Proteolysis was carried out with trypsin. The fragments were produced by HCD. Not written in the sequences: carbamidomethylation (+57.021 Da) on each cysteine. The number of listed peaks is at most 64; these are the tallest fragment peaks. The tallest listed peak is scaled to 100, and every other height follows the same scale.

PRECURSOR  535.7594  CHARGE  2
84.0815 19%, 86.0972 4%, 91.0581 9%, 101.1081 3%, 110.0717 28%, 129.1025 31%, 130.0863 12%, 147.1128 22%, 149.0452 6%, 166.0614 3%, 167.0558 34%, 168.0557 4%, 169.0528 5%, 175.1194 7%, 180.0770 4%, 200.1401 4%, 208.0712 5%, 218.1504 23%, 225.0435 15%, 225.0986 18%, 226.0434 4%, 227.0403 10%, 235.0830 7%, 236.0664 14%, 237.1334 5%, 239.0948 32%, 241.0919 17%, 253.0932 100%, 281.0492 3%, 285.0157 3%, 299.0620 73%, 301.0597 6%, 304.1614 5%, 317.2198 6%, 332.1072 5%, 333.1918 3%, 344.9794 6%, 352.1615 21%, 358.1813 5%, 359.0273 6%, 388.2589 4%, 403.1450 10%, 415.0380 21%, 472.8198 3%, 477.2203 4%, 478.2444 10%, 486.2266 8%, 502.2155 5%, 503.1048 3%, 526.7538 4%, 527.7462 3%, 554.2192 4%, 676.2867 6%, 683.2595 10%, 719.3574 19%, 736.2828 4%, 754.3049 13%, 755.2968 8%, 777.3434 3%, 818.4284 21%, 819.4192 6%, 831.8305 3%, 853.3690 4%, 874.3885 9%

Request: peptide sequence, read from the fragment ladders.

The precursor ion at m/z 535.7594 carries charge 2+, so its neutral mass is 1069.504 Da.

Starting from water plus a proton (19.018), the y series reads from the C-terminus:
y1 147.1128: +128.0950 = K
y2 218.1504: +71.0376 = A
y3 317.2198: +99.0694 = V
y4 388.2589: +71.0391 = A
y? 719.3574: +331.0985 = a stretch that the mass alone does not identify
y? 818.4284: +99.0710 = V
Delta mass, final y ion to intact peptide (MH+): 252.08 = perhaps D + H (order unknown)

We read the b series from the N-terminus, starting from a proton (1.007):
b2 253.0932: +252.0859 = perhaps D + H (order unknown)
b3 352.1615: +99.0683 = V
b5 554.2192: +202.0577 = perhaps A + M, or D + S (order unknown)
b6 683.2595: +129.0403 = E
b7 754.3049: +71.0454 = A
b8 853.3690: +99.0641 = V
The whole peptide (MH+ - H2O) lies 199.13 above the last b ion, matching perhaps A + K (order unknown)

Together the steps give <252.0859>V<202.0577>EAVAK, with each open stretch written as its mass.

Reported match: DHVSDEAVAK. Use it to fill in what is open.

DH weighs 252.086, for the gap of 252.0859.
SD weighs 202.059, for the gap of 202.0577.
Its calculated mass is 1069.504 Da, and the precursor gives 1069.504.

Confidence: near certain
Annotated peaks: imm. K-NH3 (84.08), imm. K (101.11), imm. H (110.07), y1-H2O (129.10), y1-NH3 (130.09), y1 (147.11), y2-H2O (200.14), y2 (218.15), a2 (225.10), b2-H2O (235.08), internal HV (237.13), b2 (253.09), y3 (317.22), internal SDE (332.11), b3 (352.16), y4 (388.26), internal SDEA (403.15), y9^2 (478.24), p-H2O^2 (526.75), b5 (554.22), b6 (683.26), y7 (719.36), b7-H2O (736.28), b7 (754.30), y8 (818.43), b8 (853.37)